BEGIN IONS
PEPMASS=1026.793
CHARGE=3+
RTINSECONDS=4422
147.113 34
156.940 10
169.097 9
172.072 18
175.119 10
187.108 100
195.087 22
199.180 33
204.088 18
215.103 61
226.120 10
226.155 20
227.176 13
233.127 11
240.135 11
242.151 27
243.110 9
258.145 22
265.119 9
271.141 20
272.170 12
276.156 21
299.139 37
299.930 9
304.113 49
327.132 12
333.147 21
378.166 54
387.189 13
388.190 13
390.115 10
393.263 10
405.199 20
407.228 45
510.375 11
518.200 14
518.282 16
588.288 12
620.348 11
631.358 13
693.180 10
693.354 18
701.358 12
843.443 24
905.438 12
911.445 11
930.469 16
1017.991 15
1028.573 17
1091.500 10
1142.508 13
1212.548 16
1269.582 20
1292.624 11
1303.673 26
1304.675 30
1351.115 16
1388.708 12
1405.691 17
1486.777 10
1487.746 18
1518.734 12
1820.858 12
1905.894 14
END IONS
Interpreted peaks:
y1 +K	147.113
y2 +E	276.156
y3 +E	405.199
y4 +L	518.282
y5 +I	631.358
y7 +PD	843.443
y8 +S	930.469
y11 +PYL	1303.673
y16	1820.858
y21^2+	1212.548
y22^2+ +N	1269.582
y23^2+ +Y	1351.115
b2 +DV	215.103
b3 +Y	378.166
y2-H2O	258.145
y3-H2O	387.189
a2	187.108
y11 M+1	1304.675
Leading candidate: DVYYNN[+0.9840]MEEVC[+57.0215]GGDKPYLSPDILEEK (prob. 75%) or DVYYN[+0.9840]NMEEVC[+57.0215]GGDKPYLSPDILEEK (prob. 10%) or other (prob. 15%)
Organism: Bos taurus
Precursor neutral mass: 3077.357 Da

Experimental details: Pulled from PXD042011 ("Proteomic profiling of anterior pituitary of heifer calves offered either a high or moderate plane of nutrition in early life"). organism=Bos taurus. The sample: material: anterior pituitary; time: 21 weeks of age. The proteins underwent trypsin digestion. For these measurements the instrument was Q Exactive HF and fragmentation was done by HCD.